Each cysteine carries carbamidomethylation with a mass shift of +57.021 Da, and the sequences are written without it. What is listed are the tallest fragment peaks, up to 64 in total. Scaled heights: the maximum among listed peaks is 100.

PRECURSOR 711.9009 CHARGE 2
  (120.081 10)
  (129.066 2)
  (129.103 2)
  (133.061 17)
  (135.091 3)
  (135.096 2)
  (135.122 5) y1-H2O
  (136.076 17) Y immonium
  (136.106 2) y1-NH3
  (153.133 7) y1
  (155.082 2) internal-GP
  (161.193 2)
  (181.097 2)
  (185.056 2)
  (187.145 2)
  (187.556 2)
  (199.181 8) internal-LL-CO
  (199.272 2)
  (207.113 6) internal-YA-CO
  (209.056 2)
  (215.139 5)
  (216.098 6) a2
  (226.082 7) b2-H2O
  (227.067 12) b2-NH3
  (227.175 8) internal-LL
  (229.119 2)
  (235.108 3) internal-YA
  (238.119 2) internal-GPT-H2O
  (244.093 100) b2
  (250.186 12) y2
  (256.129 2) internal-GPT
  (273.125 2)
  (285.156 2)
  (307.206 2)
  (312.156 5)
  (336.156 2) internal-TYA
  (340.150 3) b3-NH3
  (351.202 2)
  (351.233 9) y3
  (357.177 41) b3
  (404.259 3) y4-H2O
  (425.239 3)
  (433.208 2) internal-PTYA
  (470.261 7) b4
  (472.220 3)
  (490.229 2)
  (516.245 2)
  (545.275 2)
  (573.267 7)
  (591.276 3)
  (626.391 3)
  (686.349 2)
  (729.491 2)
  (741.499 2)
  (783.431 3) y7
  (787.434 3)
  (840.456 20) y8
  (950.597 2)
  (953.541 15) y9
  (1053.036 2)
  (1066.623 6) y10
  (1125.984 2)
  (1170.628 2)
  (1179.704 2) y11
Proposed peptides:
1. DQLLLGPTYATPK(+6.02) | 99%
Theoretical neutral mass: 1421.7862 Da; Cleavages seen: 8 of 12; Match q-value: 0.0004; Protein's organism: Mus musculus; Observed mass: 1421.787 Da; Order taken from the database: D1-Q2, P7-A10

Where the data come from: Sample species: Mus musculus. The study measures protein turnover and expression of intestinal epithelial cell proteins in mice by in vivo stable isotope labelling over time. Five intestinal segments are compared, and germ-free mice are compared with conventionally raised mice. Recorded for this sample: treatment: germ-free. Proteolysis: trypsin. Fragmentation = HCD.